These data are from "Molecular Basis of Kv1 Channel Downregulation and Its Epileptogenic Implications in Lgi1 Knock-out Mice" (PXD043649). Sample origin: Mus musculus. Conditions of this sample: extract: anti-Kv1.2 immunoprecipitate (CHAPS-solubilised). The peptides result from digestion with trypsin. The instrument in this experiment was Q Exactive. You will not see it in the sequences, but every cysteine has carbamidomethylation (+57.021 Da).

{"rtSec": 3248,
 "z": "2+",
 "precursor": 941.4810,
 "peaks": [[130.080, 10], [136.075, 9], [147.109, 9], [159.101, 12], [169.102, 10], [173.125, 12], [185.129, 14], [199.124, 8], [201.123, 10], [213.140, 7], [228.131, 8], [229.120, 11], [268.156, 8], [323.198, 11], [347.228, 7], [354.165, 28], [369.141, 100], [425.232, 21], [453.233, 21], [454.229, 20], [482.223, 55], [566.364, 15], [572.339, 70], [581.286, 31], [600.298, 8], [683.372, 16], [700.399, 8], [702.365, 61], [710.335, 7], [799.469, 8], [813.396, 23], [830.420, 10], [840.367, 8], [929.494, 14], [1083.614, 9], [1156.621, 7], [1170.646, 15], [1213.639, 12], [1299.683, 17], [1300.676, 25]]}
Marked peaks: 347.228 is y3, 453.233 is b4-H2O, 840.367 is y8, 929.494 is b8
Sequences that fit: {"ELDIKDSKLGSSM[+15.9949]N[+0.9840]SIK": "40%"}